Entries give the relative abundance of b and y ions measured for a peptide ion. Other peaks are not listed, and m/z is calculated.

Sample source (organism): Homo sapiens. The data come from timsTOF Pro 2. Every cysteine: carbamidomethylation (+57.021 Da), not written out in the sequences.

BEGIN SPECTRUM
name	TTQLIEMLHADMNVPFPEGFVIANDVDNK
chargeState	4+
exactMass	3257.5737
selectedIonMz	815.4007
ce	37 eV
MZ 261.1557 | intensity 56 | assignment y2
MZ 376.1827 | intensity 90 | assignment y3
MZ 444.2453 | intensity 62 | assignment b4
MZ 475.2511 | intensity 43 | assignment y4
MZ 557.3293 | intensity 36 | assignment b5
MZ 590.2780 | intensity 85 | assignment y5
MZ 596.3038 | intensity 46 | assignment y11²⁺
MZ 627.3134 | intensity 97 | assignment b11²⁺
MZ 686.3719 | intensity 45 | assignment b6
MZ 704.3210 | intensity 49 | assignment y6
MZ 709.3515 | intensity 81 | assignment y13²⁺
MZ 749.8550 | intensity 59 | assignment b13²⁺
MZ 775.3581 | intensity 99 | assignment y7
MZ 799.3893 | intensity 47 | assignment b14²⁺
MZ 817.4124 | intensity 100 | assignment b7
MZ 831.4121 | intensity 98 | assignment y15²⁺
MZ 888.4421 | intensity 83 | assignment y8
MZ 921.4499 | intensity 45 | assignment b16²⁺
MZ 930.4965 | intensity 54 | assignment b8
MZ 937.9678 | intensity 55 | assignment y17²⁺
MZ 987.5106 | intensity 30 | assignment y9
MZ 1067.5554 | intensity 73 | assignment b9
MZ 1138.5925 | intensity 62 | assignment b10
MZ 1191.6005 | intensity 66 | assignment y11
MZ 1320.6431 | intensity 7 | assignment y12
MZ 1384.6599 | intensity 72 | assignment b12
MZ 1417.6958 | intensity 40 | assignment y13
MZ 1499.7198 | intensity 37 | assignment b27²⁺
MZ 1597.7712 | intensity 45 | assignment b14
END SPECTRUM

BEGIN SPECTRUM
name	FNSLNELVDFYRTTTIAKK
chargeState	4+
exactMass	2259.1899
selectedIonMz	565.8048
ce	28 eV
MZ 541.3218 | intensity 44 | assignment y9²⁺
MZ 560.3766 | intensity 30 | assignment y5
MZ 614.8561 | intensity 44 | assignment y10²⁺
MZ 672.3695 | intensity 100 | assignment y11²⁺
MZ 705.3203 | intensity 32 | assignment b6
MZ 721.9037 | intensity 47 | assignment y12²⁺
MZ 800.3937 | intensity 35 | assignment b13²⁺
MZ 818.4043 | intensity 40 | assignment b7
MZ 842.9670 | intensity 40 | assignment y14²⁺
END SPECTRUM

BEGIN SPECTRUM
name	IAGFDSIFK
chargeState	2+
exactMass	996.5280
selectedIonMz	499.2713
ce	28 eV
MZ 494.2973 | intensity 33 | assignment y4
MZ 609.3243 | intensity 60 | assignment y5
MZ 756.3926 | intensity 20 | assignment y6
MZ 813.4141 | intensity 54 | assignment y7
MZ 884.4512 | intensity 100 | assignment y8
END SPECTRUM

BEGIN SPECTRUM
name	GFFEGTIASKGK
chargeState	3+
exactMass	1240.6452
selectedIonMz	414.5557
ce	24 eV
MZ 490.2984 | intensity 78 | assignment y5
MZ 519.7664 | intensity 49 | assignment b10²⁺
MZ 603.3824 | intensity 100 | assignment y6
MZ 761.4516 | intensity 53 | assignment y8
MZ 890.4942 | intensity 20 | assignment y9
END SPECTRUM

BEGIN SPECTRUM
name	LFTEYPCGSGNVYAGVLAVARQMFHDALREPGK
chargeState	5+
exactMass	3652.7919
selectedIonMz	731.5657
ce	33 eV
MZ 261.1598 | intensity 47 | assignment b2
MZ 301.1870 | intensity 61 | assignment y3
MZ 362.2074 | intensity 46 | assignment b3
MZ 491.2500 | intensity 87 | assignment b4
MZ 511.7725 | intensity 60 | assignment y9²⁺
MZ 585.3067 | intensity 75 | assignment y10²⁺
MZ 586.3307 | intensity 13 | assignment y5
MZ 654.3134 | intensity 100 | assignment b5
MZ 751.3661 | intensity 47 | assignment b6
MZ 770.4519 | intensity 50 | assignment y7
MZ 792.9068 | intensity 71 | assignment y13²⁺
MZ 877.9596 | intensity 29 | assignment y15²⁺
MZ 885.4789 | intensity 44 | assignment y8
MZ 911.3968 | intensity 23 | assignment b7
MZ 913.4781 | intensity 46 | assignment y16²⁺
MZ 968.4182 | intensity 31 | assignment b8
MZ 970.0201 | intensity 78 | assignment y17²⁺
MZ 1022.5378 | intensity 29 | assignment y9
MZ 1048.0651 | intensity 40 | assignment y19²⁺
MZ 1083.5836 | intensity 58 | assignment y20²⁺
MZ 1165.1154 | intensity 75 | assignment y21²⁺
MZ 1169.6062 | intensity 51 | assignment y10
MZ 1226.5146 | intensity 41 | assignment b11
MZ 1325.5830 | intensity 11 | assignment b12
END SPECTRUM

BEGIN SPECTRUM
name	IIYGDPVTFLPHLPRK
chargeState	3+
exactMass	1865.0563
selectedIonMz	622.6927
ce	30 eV
MZ 227.1754 | intensity 100 | assignment b2
MZ 400.2667 | intensity 54 | assignment y3
MZ 513.3508 | intensity 73 | assignment y4
MZ 562.2872 | intensity 42 | assignment b5
MZ 652.8955 | intensity 59 | assignment y11²⁺
MZ 710.4090 | intensity 55 | assignment y12²⁺
MZ 738.9197 | intensity 66 | assignment y13²⁺
MZ 747.4624 | intensity 41 | assignment y6
MZ 820.4514 | intensity 60 | assignment y14²⁺
MZ 860.5465 | intensity 57 | assignment y7
MZ 876.9934 | intensity 81 | assignment y15²⁺
MZ 1007.6149 | intensity 18 | assignment y8
MZ 1108.6626 | intensity 6 | assignment y9
END SPECTRUM

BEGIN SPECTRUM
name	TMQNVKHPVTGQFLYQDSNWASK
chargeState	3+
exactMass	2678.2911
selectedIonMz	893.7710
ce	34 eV
MZ 549.7462 | intensity 87 | assignment y9²⁺
MZ 692.3362 | intensity 35 | assignment y6
MZ 702.3604 | intensity 85 | assignment b6
MZ 791.4139 | intensity 61 | assignment b14²⁺
MZ 872.9456 | intensity 73 | assignment b15²⁺
MZ 920.9468 | intensity 61 | assignment y16²⁺
MZ 936.9749 | intensity 100 | assignment b16²⁺
MZ 994.4883 | intensity 79 | assignment b17²⁺
MZ 1035.5404 | intensity 44 | assignment b9
MZ 1098.4851 | intensity 86 | assignment y9
MZ 1211.5691 | intensity 23 | assignment y10
MZ 1543.7175 | intensity 54 | assignment y13
MZ 1644.7653 | intensity 31 | assignment y14
END SPECTRUM